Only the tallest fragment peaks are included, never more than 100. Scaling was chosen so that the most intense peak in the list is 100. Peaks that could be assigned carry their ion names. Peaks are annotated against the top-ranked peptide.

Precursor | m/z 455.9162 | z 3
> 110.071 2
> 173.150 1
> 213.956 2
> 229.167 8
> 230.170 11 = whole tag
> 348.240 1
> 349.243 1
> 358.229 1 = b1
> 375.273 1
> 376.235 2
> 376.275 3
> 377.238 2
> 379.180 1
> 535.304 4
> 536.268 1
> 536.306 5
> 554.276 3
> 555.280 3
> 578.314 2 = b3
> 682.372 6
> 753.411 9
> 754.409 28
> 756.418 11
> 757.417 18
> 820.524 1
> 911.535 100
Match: [TMT6plex]-QYGITGENVR [60%]; or anything else [40%]

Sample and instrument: Sample: Homo sapiens. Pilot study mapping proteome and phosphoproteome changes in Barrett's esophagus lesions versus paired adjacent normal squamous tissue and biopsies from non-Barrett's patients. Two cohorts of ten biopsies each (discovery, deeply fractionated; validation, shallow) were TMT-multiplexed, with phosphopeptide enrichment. Experimental condition: material: esophageal biopsy; multiplexed: Barrett's esophagus, paired adjacent normal and non-Barrett's control biopsies. Proteolytic enzyme: trypsin. The spectra were recorded on Q Exactive HF-X. Processing: isotope clusters collapsed and converted to charge 1; other peaks left as measured.